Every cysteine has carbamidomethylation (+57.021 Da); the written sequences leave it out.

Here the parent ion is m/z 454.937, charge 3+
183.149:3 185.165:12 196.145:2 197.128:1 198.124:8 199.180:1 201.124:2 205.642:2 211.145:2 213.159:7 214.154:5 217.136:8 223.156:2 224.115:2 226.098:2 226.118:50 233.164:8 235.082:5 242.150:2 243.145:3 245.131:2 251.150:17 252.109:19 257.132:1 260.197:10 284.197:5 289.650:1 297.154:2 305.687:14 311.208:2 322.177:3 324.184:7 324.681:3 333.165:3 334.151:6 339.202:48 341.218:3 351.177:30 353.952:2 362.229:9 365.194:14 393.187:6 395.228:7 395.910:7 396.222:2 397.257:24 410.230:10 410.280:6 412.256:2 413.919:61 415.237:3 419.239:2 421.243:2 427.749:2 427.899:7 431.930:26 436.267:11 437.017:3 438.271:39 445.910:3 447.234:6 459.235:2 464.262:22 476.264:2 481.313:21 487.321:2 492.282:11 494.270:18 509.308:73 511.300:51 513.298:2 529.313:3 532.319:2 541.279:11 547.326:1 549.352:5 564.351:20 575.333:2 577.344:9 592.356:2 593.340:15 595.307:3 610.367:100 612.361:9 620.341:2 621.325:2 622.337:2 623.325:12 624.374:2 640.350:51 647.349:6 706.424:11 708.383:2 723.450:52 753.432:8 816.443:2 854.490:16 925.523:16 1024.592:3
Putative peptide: PQLVAMIVNHLK (0.99)
Mods: none; Cleavages seen: 9 of 11; Organism: Homo sapiens; Neutral mass: 1361.789 Da
Assignments: 185.165 is int(LV-CO) | 198.124 is a2 | 213.159 is int(LV) | 214.154 is int(QL-CO) | 217.136 is int(MI-CO) | 223.156 is int(HL-CO) | 224.115 is int(NH-CO) | 226.118 is b2 | 242.150 is int(QL) | 245.131 is int(MI) | 251.150 is int(HL) | 252.109 is int(NH) | 260.197 is y2 | 284.197 is int(LVA) | 305.687 is y5²⁺ | 311.208 is a3 | 322.177 is b3-NH3 | 339.202 is b3 | 341.218 is int(QLV) | 351.177 is int(VNH) | 362.229 is y6²⁺ | 365.194 is int(NHL) | 397.257 is y3 | 412.256 is int(QLVA) | 415.237 is int(LVAM) | 419.239 is y7-NH3²⁺ | 421.243 is b4-NH3 | 427.749 is y7²⁺ | 438.271 is b4 | 464.262 is int(IVNH) | 481.313 is a5 | 492.282 is b5-NH3 | 494.270 is y4-NH3 | 509.308 is b5 | 511.300 is y4 | 593.340 is y5-NH3 | 610.367 is y5 | 622.337 is b6-H2O | 623.325 is b6-NH3 | 640.350 is b6 | 706.424 is y6-NH3 | 723.450 is y6 | 753.432 is b7 | 854.490 is y7 | 925.523 is y8 | 1024.592 is y9

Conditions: Sample origin: Homo sapiens. Sample details: run type: fraction series; material: cell lysate tryptic digest; method: 2D SCX-RP UHPLC-MS/MS, long gradients; fraction: SCX 500 mM salt step. Fragment ions were generated by HCD.